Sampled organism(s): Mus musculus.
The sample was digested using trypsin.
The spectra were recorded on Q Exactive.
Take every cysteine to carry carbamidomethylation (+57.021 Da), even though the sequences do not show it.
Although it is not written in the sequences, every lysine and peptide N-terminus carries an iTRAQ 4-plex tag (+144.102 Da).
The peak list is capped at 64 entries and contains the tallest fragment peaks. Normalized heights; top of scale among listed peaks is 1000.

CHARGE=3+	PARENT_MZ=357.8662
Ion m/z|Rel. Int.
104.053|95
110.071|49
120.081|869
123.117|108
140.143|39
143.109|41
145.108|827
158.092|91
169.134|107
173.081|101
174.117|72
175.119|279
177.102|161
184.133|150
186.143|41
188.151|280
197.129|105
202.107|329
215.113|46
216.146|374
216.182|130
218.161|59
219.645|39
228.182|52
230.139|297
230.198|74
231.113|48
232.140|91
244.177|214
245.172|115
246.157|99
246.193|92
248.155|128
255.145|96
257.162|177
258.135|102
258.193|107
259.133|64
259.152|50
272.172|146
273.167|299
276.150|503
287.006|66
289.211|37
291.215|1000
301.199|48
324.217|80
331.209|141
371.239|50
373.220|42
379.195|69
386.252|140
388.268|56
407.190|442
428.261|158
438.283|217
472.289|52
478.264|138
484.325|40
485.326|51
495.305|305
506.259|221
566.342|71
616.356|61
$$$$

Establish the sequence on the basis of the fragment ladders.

The precursor at m/z 357.8662 with charge 3+ has a neutral mass of 1070.577 Da.

From a start of water plus a proton (19.018), the y ions read from the C-terminal end:
y1 291.215: +272.197 = K(+144.10)
y2 438.283: +147.068 = F
y3 495.305: +57.022 = G
y4 566.342: +71.037 = A
Last y ion to MH+: 505.24 = an unassigned stretch

b-ion ladder, read starting at the N-terminus, from a single proton (1.007):
b1 276.150: +275.143 = M with the terminal +144.10
b2 407.190: +131.040 = M
b3 506.259: +99.069 = V

The peptide assignment is MMVAGFK, for which the calculated mass is 1070.586 Da.

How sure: probable, 90%
Marked peaks: 104.053 immonium M, 120.081 immonium F, 145.108 tag ion, 219.645 y2²⁺, 248.155 y3²⁺, 276.150 b1, 291.215 y1, 379.195 a2, 407.190 b2, 438.283 y2, 478.264 a3, 495.305 y3, 506.259 b3, 566.342 y4